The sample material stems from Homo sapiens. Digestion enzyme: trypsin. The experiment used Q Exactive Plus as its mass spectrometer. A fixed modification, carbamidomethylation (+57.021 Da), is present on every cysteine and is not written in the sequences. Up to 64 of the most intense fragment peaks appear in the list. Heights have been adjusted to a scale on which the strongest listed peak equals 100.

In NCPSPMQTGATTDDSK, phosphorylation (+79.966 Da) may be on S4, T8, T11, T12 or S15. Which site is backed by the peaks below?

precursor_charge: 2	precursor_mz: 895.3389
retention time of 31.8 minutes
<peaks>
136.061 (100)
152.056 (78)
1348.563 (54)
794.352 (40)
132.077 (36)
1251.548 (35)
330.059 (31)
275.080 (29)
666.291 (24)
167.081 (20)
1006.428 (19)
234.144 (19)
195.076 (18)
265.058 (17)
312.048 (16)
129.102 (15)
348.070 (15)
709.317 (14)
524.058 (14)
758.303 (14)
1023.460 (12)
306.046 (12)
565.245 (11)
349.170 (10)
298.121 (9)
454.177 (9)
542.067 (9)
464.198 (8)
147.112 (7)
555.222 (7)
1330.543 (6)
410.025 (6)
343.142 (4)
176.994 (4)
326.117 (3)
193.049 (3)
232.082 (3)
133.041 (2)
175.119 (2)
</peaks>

The site that agrees with y10 at 1023.460 and y12 at 1251.548 is S4 and not T8. The ion evidence from y6 at 666.291, y8 at 794.352 and y12 at 1251.548 matches a modified S4 and not a modification on T11. On the basis of y6 at 666.291, y8 at 794.352 and y12 at 1251.548, the site that fits is S4, not T12. The site is S4, that is, NCPS(ph)PMQTGATTDDSK.

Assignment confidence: high
Marked peaks:
* 129.102 = y1-H2O
* 133.041 = imm C(cam)
* 147.112 = y1
* 234.144 = y2
* 275.080 = b2
* 349.170 = y3
* 464.198 = y4
* 565.245 = y5
* 666.291 = y6
* 709.317 = y14-H3PO4^2
* 758.303 = y14^2
* 794.352 = y8
* 1006.428 = y10-NH3
* 1023.460 = y10
* 1251.548 = y12